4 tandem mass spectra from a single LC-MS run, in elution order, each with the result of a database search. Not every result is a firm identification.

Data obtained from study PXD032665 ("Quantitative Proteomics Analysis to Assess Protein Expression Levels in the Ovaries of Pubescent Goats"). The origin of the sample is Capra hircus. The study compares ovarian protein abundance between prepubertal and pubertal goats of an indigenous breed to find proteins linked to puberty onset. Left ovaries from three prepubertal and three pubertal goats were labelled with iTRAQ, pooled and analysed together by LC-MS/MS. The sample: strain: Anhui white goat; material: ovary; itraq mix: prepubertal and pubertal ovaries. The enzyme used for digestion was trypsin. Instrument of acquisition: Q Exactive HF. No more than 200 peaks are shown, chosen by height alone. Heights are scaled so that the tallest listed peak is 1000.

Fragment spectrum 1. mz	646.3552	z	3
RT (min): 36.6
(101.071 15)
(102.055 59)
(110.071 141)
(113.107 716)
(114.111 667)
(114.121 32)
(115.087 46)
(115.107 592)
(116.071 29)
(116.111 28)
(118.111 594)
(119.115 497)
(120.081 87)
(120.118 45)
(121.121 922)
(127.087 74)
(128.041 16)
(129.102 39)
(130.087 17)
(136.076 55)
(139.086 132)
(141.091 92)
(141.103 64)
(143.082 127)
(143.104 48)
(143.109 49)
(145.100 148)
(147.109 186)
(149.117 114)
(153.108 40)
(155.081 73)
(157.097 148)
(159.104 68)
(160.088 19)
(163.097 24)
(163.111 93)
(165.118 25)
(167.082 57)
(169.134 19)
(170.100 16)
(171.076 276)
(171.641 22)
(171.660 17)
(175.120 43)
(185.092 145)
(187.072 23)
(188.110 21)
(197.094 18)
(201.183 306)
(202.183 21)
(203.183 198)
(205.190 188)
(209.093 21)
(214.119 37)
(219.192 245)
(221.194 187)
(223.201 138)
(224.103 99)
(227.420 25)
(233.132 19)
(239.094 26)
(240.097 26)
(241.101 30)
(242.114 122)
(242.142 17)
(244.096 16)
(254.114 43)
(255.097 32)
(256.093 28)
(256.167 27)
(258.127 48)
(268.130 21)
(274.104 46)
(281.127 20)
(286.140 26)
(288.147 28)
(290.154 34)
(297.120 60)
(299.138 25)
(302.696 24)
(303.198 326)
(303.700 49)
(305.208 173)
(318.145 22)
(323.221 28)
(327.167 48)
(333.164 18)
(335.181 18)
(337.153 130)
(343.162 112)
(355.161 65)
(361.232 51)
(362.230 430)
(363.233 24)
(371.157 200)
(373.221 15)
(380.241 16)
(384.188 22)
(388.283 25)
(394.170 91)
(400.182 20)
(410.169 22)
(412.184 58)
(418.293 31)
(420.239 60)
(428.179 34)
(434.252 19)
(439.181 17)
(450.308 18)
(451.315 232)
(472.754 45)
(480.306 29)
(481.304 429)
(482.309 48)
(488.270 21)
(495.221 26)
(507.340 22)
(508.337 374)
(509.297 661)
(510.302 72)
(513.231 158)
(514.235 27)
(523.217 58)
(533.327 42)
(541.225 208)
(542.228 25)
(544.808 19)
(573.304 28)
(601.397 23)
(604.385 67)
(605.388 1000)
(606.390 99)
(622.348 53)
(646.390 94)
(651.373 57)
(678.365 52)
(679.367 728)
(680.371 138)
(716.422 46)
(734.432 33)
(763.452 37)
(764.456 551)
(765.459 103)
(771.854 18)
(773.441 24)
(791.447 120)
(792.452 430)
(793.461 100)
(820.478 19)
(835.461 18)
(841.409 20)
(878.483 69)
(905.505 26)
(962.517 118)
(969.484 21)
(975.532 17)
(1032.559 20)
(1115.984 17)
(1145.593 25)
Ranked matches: {"(+304.21)-GFP(+15.99)GLP(+15.99)GPSGEPGK(+304.21)": "high"}
PTMs: an iTRAQ 8-plex tag on the N-terminus, oxidation on P3, oxidation on P6 and an iTRAQ 8-plex tag on K14 | Molecular formula: C73[13C]14H137N21[15N]2O26 | Explained intensity: 70% | Residues the ladder does not order: none
Peak annotations: imm. E at 102.055 | reporter ion at 113.107 | reporter ion at 114.111 | reporter ion at 114.121 | reporter ion at 115.107 | reporter ion at 116.111 | reporter ion at 118.111 | reporter ion at 119.115 | reporter ion at 120.118 | reporter ion at 121.121 | internal GP-CO at 127.087 | internal P(+15.99)G-CO at 143.082 | internal GP at 155.081 | internal PS-CO at 157.097 | internal PS-H2O at 167.082 | internal P(+15.99)G at 171.076 | internal PS at 185.092 | internal GPS-H2O at 224.103 | internal GPS at 242.114 | internal P(+15.99)GP at 268.130 | y3^2 at 303.198 | y3^2 isotope at 303.700 | intact tag at 305.208 | internal FP(+15.99)G at 318.145 | internal P(+15.99)GPS at 355.161 | b1 at 362.230 | b1 isotope at 363.233 | internal PSGE at 371.157 | y1 at 451.315 | a2 at 481.304 | a2 isotope at 482.309 | y7^2 at 488.270 | y2 at 508.337 | b2 at 509.297 | b2 isotope at 510.302 | internal P(+15.99)GPSGE at 541.225 | internal P(+15.99)GPSGE isotope at 542.228 | y9^2 at 573.304 | y3 at 605.388 | y3 isotope at 606.390 | b3 at 622.348 | a4 at 651.373 | b4 at 679.367 | b4 isotope at 680.371 | y4-H2O at 716.422 | y4 at 734.432 | a5 at 764.456 | a5 isotope at 765.459 | y5-H2O at 773.441 | y5 at 791.447 | b5 at 792.452 | b5 isotope at 793.461 | y6 at 878.483 | b6 at 905.505 | b7 at 962.517 | y7 at 975.532 | y8 at 1032.559 | y9 at 1145.593

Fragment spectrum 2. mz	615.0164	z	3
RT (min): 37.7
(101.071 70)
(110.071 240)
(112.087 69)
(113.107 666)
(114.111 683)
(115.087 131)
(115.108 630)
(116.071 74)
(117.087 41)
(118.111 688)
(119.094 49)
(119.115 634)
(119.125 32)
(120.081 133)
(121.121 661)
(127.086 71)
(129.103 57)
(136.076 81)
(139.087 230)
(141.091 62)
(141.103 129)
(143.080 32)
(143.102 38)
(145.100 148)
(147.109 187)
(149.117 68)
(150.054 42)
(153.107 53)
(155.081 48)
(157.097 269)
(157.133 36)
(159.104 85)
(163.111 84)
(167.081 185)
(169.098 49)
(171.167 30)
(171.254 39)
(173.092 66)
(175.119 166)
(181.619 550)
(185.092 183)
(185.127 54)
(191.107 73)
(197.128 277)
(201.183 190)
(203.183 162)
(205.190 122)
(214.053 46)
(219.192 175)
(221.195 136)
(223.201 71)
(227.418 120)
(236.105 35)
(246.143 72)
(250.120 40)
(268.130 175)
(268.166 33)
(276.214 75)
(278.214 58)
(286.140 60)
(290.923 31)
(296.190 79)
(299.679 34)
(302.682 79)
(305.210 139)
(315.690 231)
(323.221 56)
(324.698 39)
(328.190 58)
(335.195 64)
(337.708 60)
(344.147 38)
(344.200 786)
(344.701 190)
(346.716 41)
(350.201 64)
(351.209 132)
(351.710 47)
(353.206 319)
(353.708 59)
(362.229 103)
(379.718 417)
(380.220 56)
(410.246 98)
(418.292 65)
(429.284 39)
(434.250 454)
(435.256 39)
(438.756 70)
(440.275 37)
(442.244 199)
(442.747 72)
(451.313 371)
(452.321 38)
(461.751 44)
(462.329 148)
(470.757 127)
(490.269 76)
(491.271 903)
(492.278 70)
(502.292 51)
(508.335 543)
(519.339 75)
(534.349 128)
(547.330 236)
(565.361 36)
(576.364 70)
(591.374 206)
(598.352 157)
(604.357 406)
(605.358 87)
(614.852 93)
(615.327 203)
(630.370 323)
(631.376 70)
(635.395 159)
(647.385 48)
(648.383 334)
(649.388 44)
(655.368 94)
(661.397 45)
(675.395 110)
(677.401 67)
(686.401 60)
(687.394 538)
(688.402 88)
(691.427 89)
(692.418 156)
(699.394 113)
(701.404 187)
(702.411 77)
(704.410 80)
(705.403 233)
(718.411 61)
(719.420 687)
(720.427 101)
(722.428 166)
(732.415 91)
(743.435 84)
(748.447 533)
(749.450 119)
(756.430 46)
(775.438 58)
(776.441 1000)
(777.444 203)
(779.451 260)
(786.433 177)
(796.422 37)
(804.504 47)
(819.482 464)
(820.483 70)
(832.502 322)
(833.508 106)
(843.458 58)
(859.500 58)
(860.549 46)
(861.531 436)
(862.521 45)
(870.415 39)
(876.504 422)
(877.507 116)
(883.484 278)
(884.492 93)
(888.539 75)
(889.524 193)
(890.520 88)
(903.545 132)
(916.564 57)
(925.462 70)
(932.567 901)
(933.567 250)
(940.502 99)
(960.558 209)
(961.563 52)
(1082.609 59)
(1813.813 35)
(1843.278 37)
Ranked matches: {"(+304.21)-E(+57.02)ITALAPSTM(+15.99)K(+304.21)": "moderate"}
Peak annotations: reporter ion at 113.107 | reporter ion at 114.111 | reporter ion at 115.108 | reporter ion at 118.111 | reporter ion at 119.115 | reporter ion at 121.121 | internal PST at 286.140 | y2^2 at 299.679 | intact tag at 305.210 | y3^2 at 350.201 | y8^3 at 380.220 | y5-CH4SO^2 at 410.246 | y5^2 at 442.244 | y5^2 isotope at 442.747 | y1 at 451.313 | b1 at 491.271 | b1 isotope at 492.278 | y2-CH4SO at 534.349 | a2 at 576.364 | y2 at 598.352 | b2 at 604.357 | b2 isotope at 605.358 | y3-CH4SO at 635.395 | a3 at 677.401 | b3-H2O at 687.394 | b3-H2O isotope at 688.402 | y3 at 699.394 | b3 at 705.403 | y4-CH4SO at 722.428 | a4 at 748.447 | a4 isotope at 749.450 | b4 at 776.441 | b4 isotope at 777.444 | y4 at 786.433 | y5-CH4SO at 819.482 | y5-CH4SO isotope at 820.483 | a5 at 861.531 | y5 at 883.484 | y5 isotope at 884.492 | b5 at 889.524 | y6-CH4SO at 890.520 | a6 at 932.567 | a6 isotope at 933.567 | b6 at 960.558 | b6 isotope at 961.563

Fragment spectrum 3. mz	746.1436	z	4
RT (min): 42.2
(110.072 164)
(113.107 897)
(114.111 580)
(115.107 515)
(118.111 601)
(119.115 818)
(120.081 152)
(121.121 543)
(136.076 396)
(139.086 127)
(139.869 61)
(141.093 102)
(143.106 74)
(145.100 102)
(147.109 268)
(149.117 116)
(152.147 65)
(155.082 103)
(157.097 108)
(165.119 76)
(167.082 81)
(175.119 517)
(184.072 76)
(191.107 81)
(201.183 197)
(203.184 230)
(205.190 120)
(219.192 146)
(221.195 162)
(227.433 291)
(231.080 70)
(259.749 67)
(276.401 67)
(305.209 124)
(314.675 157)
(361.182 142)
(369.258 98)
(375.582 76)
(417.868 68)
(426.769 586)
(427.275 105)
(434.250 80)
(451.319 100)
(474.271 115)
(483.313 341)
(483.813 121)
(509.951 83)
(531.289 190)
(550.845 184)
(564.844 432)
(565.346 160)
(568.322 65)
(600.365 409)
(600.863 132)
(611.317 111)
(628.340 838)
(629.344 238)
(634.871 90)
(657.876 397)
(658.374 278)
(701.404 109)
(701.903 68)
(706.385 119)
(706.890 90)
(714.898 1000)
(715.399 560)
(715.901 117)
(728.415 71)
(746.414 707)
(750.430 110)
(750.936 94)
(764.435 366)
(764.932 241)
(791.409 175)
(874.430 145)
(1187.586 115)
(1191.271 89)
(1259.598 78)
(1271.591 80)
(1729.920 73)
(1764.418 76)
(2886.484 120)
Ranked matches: {"(+304.21)-K(+304.21)DLYAN(+0.98)NVLSGGTTM(+15.99)YPGIADR": "high"}
PTMs: an iTRAQ 8-plex tag on the N-terminus, an iTRAQ 8-plex tag on K1, deamidation on N6 and oxidation on M15 | Molecular formula: C116[13C]14H209N33[15N]2O42S | Explained intensity: 68% | Residues the ladder does not order: L9-M15, A20-D21
Peak annotations: reporter ion at 113.107 | reporter ion at 114.111 | reporter ion at 115.107 | reporter ion at 118.111 | reporter ion at 119.115 | reporter ion at 121.121 | imm. Y at 136.076 | internal PG at 155.082 | y1 at 175.119 | y6^2 at 314.675 | y3 at 361.182 | b1^2 at 369.258 | b2^2 at 426.769 | y4 at 474.271 | b3^2 at 483.313 | b3^2 isotope at 483.813 | y5 at 531.289 | b4^2 at 564.844 | b4^2 isotope at 565.346 | b5^2 at 600.365 | b5^2 isotope at 600.863 | y6-NH3 at 611.317 | y6 at 628.340 | y6 isotope at 629.344 | b6^2 at 657.876 | b6^2 isotope at 658.374 | b7-NH3^2 at 706.385 | b7-NH3^2 isotope at 706.890 | b7^2 at 714.898 | b7^2 isotope at 715.399 | b7^2 2nd isotope at 715.901 | b8^2 at 764.435 | b8^2 isotope at 764.932 | y7 at 791.409

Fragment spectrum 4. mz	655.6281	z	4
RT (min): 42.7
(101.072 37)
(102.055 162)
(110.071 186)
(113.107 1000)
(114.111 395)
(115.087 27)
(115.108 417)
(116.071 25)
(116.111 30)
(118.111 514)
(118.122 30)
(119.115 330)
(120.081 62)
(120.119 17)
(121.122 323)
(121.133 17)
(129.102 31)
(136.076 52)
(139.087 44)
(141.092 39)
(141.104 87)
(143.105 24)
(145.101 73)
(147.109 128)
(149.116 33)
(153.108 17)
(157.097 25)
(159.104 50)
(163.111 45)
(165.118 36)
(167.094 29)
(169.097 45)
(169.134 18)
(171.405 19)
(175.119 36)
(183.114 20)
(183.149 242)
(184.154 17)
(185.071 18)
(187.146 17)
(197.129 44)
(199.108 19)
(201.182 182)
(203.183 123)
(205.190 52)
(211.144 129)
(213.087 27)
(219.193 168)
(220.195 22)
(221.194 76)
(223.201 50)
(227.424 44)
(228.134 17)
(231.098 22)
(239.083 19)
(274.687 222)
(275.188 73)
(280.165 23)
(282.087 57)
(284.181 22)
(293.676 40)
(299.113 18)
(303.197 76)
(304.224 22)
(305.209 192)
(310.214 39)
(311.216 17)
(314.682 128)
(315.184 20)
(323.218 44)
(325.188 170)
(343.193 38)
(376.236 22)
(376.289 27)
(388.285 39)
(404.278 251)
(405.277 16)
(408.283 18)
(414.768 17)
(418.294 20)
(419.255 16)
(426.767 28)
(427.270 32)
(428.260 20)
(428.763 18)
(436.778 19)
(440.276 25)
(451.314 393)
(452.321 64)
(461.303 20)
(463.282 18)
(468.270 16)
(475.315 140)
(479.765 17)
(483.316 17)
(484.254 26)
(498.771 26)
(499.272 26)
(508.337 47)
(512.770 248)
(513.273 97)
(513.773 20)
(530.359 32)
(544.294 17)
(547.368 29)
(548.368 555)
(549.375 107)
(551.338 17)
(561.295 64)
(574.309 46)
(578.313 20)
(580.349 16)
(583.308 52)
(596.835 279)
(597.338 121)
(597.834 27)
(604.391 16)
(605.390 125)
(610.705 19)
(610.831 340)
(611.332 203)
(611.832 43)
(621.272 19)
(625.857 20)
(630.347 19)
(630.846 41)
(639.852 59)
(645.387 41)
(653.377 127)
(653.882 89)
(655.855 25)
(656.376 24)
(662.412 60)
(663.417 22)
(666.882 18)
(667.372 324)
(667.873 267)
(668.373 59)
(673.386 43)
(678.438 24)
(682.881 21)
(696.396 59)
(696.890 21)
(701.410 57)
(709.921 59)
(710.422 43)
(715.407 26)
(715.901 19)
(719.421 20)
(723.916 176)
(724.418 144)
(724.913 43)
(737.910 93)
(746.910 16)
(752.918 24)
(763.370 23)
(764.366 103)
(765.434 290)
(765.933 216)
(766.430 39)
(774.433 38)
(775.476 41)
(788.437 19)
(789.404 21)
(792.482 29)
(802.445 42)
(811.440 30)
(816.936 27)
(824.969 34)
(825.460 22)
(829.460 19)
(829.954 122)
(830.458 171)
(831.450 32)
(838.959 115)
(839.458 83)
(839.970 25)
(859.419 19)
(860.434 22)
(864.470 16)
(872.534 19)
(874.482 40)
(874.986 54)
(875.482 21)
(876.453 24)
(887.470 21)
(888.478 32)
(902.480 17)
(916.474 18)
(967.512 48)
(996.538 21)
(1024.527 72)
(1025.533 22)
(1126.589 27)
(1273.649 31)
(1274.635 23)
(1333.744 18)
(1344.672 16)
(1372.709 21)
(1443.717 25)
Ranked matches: {"(+304.21)-VAPEEH(+57.02)PVLLTEAPLNPK(+304.21)": "moderate"}
Peak annotations: imm. E at 102.055 | imm. H at 110.071 | reporter ion at 113.107 | reporter ion at 114.111 | reporter ion at 115.108 | reporter ion at 116.111 | reporter ion at 118.111 | reporter ion at 118.122 | reporter ion at 119.115 | reporter ion at 120.119 | reporter ion at 121.122 | internal AP at 169.097 | internal PV-CO at 169.134 | internal PL-CO at 183.149 | internal PL-CO isotope at 184.154 | internal PV at 197.129 | internal PL at 211.144 | internal TE-H2O at 213.087 | internal LN at 228.134 | internal TE at 231.098 | y2^2 at 274.687 | y2^2 isotope at 275.188 | intact tag at 305.209 | internal PLN at 325.188 | a1 at 376.289 | b1 at 404.278 | y5-NH3^2 at 428.260 | y5-NH3^2 isotope at 428.763 | y5^2 at 436.778 | y1 at 451.314 | y1 isotope at 452.321 | b2 at 475.315 | b6^2 at 512.770 | b6^2 isotope at 513.273 | b6^2 2nd isotope at 513.773 | y2-H2O at 530.359 | y2 at 548.368 | y2 isotope at 549.375 | b7^2 at 561.295 | b8^2 at 610.831 | b8^2 isotope at 611.332 | b8^2 2nd isotope at 611.832 | y3-NH3 at 645.387 | y3 at 662.412 | y3 isotope at 663.417 | b9^2 at 667.372 | b9^2 isotope at 667.873 | b9^2 2nd isotope at 668.373 | b4 at 701.410 | b10^2 at 723.916 | b10^2 isotope at 724.418 | b11-H2O^2 at 765.434 | b11-H2O^2 isotope at 765.933 | b11-H2O^2 2nd isotope at 766.430 | b11^2 at 774.433 | b12-H2O^2 at 829.954 | b5 at 830.458 | b12^2 at 838.959 | b12^2 isotope at 839.458 | b13^2 at 874.482 | b13^2 isotope at 874.986 | b13^2 2nd isotope at 875.482 | a6 at 996.538 | b6 at 1024.527 | b6 isotope at 1025.533 | b9 at 1333.744